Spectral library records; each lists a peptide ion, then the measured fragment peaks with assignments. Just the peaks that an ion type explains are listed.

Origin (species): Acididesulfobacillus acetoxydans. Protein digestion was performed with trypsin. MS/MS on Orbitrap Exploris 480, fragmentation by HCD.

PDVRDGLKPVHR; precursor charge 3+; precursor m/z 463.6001
101.108 [7] [immonium K];
110.072 [6] [immonium H];
129.115 [5] [immonium R];
175.120 [24] [y1];
185.093 [5] [a2];
213.089 [4] [b2];
226.121 [8] [b4-NH3^2];
254.655 [32] [y4^2];
312.180 [11] [y2];
318.706 [4] [y5^2];
392.907 [12] [y10^3];
411.250 [11] [y3];
441.248 [12] [b8^2];
457.598 [5] [p-H2O^3];
508.302 [100] [y4];
583.281 [7] [b5];
588.856 [10] [y10^2];
636.398 [5] [y5];
640.311 [6] [b6];
646.367 [16] [y11^2];
753.389 [26] [b7];
881.493 [15] [b8]
Reliability: 99%

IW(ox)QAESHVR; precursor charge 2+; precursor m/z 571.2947
101.072 [2] [immonium Q];
112.088 [1] [immonium R-NH3];
175.120 [9] [y1];
274.188 [3] [y2];
288.172 [19] [a2];
316.167 [19] [b2];
331.142 [8] [internal-W(ox)Q];
402.181 [2] [internal-W(ox)QA];
404.707 [4] [y7-H2O^2];
405.202 [7] [y7-NH3^2];
411.251 [3] [y3];
413.715 [2] [y7^2];
444.227 [4] [b3];
498.282 [12] [y4];
505.746 [21] [y8-H2O^2];
514.752 [25] [y8^2];
515.266 [16] [b4];
562.289 [3] [p-H2O^2];
627.324 [17] [y5];
681.342 [1] [y6-NH3];
698.362 [47] [y6];
808.412 [11] [y7-H2O];
809.398 [14] [y7-NH3];
826.421 [100] [y7];
1028.492 [6] [y8]
Reliability: 90%